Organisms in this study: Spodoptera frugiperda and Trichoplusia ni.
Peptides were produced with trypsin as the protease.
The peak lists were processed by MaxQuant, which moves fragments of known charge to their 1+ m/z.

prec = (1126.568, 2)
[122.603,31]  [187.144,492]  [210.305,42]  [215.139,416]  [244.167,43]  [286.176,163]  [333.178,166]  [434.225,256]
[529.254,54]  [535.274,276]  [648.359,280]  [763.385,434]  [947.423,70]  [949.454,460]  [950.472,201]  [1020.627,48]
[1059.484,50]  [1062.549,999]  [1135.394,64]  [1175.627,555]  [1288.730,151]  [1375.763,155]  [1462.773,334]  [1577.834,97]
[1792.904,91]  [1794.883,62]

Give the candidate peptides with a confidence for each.
TLASSSQDSSLILWDLTTGEK
Confidence: very strong, 99%

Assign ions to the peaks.
y3 333.178, y4 434.225, y5 535.274, y6 648.359, y7 763.385, y9 1062.549, y10 1175.627, y11 1288.730, y12 1375.763, y13 1462.773, y16 1792.904, b2 215.139, b3 286.176, a2 187.144

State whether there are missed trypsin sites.
None were missed.

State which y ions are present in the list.
y3, y4, y5, y6, y7, y9, y10, y11, y12, y13 and y16.

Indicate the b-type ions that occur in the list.
b2 and b3.